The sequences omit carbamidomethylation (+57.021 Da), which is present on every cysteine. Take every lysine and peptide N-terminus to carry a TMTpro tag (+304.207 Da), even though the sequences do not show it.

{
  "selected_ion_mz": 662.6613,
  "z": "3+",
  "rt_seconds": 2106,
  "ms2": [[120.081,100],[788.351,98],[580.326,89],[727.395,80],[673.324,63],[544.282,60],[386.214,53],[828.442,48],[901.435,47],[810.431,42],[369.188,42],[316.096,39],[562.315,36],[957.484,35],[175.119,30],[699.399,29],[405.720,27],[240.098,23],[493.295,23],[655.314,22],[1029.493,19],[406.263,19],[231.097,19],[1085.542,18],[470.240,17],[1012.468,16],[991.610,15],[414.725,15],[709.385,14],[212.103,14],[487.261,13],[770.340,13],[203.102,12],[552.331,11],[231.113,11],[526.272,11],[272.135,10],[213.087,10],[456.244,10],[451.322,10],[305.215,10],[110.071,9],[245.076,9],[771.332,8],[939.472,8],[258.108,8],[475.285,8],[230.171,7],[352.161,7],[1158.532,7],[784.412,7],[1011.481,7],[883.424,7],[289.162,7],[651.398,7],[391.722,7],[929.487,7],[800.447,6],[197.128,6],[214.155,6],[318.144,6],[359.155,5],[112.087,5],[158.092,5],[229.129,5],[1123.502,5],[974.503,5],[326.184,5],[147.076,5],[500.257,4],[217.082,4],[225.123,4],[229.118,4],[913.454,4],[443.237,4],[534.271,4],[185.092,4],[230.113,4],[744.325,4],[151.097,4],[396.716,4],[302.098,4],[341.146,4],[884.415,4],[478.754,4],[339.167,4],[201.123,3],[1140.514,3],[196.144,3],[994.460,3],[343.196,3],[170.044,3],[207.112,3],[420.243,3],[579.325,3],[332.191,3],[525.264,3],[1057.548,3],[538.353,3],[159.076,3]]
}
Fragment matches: {"y1": 175.119, "y2": 289.162, "y3": 386.214, "y4": 487.261, "y5": 544.282, "y6": 673.324, "y7": 788.351, "y8": 901.435, "y9": 1029.493, "y10": 1158.532, "b1": 406.263, "b2": 493.295, "b3": 580.326, "b4": 727.395, "b5": 828.442, "b6": 957.484, "b7": 1085.542, "y1-17": 158.092, "y2-17": 272.135, "y3-17": 369.188, "y4-17": 470.240, "y5-18": 526.272, "y6-18": 655.314, "y7-18": 770.340, "y7-17": 771.332, "y8-18": 883.424, "y8-17": 884.415, "y9-18": 1011.481, "y9-17": 1012.468, "b2-18": 475.285, "b3-18": 562.315, "b4-18": 709.385, "b5-18": 810.431, "b6-18": 939.472, "a3": 552.331, "a4": 699.399, "a5": 800.447, "a6": 929.487, "a7": 1057.548, "GT internal": 159.076, "LD-28 internal": 201.123, "TE-28 internal": 203.102, "PN internal": 212.103, "TE-18 internal": 213.087, "DE-28 internal": 217.082, "LD internal": 229.118, "EQ-28 internal": 230.113, "TE internal": 231.097, "EQ-18 internal": 240.098, "DE internal": 245.076, "EQ internal": 258.108, "DEG internal": 302.098, "TEQ-18 internal": 341.146, "TEQ internal": 359.155, "imm. R-17": 112.087, "imm. F": 120.081, "tag ion": 305.215}
First choice: TSSFTEQLDEGTPNR
Certainty: secure
Alternative assignments: none in contention
Mods: only the fixed ones | Calculated monoisotopic mass: 1984.9663 Da | Bonds covered: 14 of 14 | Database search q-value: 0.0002 | Source protein: Golgin subfamily A member 4 (GOLGA4, Q13439) | Order not shown by the fragments: none

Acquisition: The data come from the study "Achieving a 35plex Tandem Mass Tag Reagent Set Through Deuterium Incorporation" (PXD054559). The sample derives from Homo sapiens. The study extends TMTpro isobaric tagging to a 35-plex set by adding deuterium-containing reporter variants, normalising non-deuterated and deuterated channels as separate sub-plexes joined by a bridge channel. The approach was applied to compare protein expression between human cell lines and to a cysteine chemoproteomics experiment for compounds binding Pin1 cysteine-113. Experimental condition: material: cells. Cleaved with trypsin. Fragmentation by HCD.